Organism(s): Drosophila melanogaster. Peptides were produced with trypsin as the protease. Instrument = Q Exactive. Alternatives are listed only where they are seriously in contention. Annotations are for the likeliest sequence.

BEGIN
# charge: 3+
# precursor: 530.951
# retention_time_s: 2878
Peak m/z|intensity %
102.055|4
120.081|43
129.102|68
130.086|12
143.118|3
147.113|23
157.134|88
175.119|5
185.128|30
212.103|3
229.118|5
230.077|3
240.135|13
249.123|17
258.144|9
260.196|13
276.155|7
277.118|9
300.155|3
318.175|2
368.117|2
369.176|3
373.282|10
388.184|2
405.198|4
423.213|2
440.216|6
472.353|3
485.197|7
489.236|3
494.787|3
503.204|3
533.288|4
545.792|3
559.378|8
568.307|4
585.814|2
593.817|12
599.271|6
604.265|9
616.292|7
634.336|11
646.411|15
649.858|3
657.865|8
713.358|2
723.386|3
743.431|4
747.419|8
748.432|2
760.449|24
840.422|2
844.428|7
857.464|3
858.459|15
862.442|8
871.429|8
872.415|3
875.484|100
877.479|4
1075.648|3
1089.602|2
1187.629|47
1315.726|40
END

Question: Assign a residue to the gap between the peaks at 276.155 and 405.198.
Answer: The separation is 129.043, consistent with glutamate (E) at residue mass 129.043.

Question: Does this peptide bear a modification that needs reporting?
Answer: No, nothing to report.

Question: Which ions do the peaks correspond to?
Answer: 129.10 y(1)-H2O, 120.08 Imm-F, 147.11 y(1), 249.12 a(2), 130.09 y(1)-NH3, 593.82 b(11)^2+, 634.34 y(5), 258.14 y(2)-H2O, 277.12 b(2), 657.87 y(12)^2+, 862.44 y(7), 747.42 y(6), 844.43 b(8), 276.16 y(2), 440.22 int PGGLD, 599.27 b(6)-NH3, 533.29 y(4), 102.06 Imm-E, 405.20 y(3), 212.10 int PGG, 423.21 y(7)-NH3^2+, 388.18 b(3)-NH3

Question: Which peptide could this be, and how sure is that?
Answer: FEKPGGLDLTKEEK [0.99]
Probable co-eluting peptide: ALDNSSVIIK (2+), giving 185.13 b(2), 260.20 y(2), 300.16 b(3), 373.28 y(3), 559.38 y(5), 646.41 y(6), 875.48 y(8)